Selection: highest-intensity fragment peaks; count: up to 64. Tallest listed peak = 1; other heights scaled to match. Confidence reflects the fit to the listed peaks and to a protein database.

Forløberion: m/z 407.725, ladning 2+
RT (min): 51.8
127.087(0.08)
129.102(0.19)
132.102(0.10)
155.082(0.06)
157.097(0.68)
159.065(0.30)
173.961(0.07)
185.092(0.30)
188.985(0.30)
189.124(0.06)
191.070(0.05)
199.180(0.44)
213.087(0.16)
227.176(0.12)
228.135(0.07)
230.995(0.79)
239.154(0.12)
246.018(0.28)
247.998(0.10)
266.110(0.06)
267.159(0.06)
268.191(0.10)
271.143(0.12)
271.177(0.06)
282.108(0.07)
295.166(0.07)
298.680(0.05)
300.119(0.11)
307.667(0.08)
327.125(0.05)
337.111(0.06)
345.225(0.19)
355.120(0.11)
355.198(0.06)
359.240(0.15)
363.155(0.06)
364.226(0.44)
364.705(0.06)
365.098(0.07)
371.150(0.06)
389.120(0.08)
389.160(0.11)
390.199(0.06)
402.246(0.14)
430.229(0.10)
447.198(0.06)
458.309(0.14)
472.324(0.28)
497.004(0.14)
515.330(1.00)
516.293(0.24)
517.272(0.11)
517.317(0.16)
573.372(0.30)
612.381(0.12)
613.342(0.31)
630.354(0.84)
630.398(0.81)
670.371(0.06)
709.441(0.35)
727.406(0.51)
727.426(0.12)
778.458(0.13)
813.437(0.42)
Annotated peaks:
* 132.102 = y1+
* 345.225 = y3+
* 458.309 = y4+
* 515.330 = y5+
* 630.354 = y6+
* 727.406 = y7+
* 185.092 = b2+
* 300.119 = b3+
* 271.177 = y2-NH3+
* 282.108 = b3-H2O+
* 157.097 = a2+
* 228.135 = int(GLG)
Putative IDs: {"SPDGLGRL": "almost certain, 99%"}
PTMs: none
Intensity explained: 31%
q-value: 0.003
Source protein: Zinc finger and BTB domain-containing protein 7A (ZBTB7A, O95365)
Position in protein: 549-556
Taxon: Homo sapiens
Observed mass: 813.435 Da

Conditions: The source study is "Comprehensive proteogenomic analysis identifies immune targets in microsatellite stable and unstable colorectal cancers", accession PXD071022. Organism(s): Homo sapiens. Experimental condition: material: primary tumor tissue (colon); clinical group: mucinous adenocarcinoma; extract: HLA class I peptides (W6/32 immunoprecipitation). No protease was used to prepare these peptides. Acquired on Orbitrap Ascend.